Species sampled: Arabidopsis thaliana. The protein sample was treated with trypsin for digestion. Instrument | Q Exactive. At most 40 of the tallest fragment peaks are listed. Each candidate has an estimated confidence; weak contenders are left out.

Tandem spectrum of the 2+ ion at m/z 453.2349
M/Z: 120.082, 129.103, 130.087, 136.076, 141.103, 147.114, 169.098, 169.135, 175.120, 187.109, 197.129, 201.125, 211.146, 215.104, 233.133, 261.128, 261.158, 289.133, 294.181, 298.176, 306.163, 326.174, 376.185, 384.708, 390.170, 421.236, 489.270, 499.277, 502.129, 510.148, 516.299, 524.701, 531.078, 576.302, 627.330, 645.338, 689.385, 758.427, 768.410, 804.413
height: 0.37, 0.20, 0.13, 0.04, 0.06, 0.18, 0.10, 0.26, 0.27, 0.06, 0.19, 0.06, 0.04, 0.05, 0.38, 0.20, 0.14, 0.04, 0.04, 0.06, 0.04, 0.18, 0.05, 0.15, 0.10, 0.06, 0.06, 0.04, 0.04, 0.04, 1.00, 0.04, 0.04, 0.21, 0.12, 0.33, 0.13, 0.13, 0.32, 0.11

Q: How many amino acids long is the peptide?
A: 7 residues in total.

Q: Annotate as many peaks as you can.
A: 175.120 = y1 +R | 306.163 = y2 +M | 516.299 = y4 +PI | 645.338 = y5 +E | 758.427 = y6 +L | 261.128 = b2 +M(ox)L | 390.170 = b3 +E | 289.133 = y2-NH3 | 499.277 = y4-NH3 | 627.330 = y5-H2O | 197.129 = b2-CH4SO | 326.174 = b3-CH4SO | 233.133 = a2 | 421.236 = prec-CH4SO^2 | 211.146 = internal PI

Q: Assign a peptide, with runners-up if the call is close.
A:
  M(ox)LEPIMR, 0.99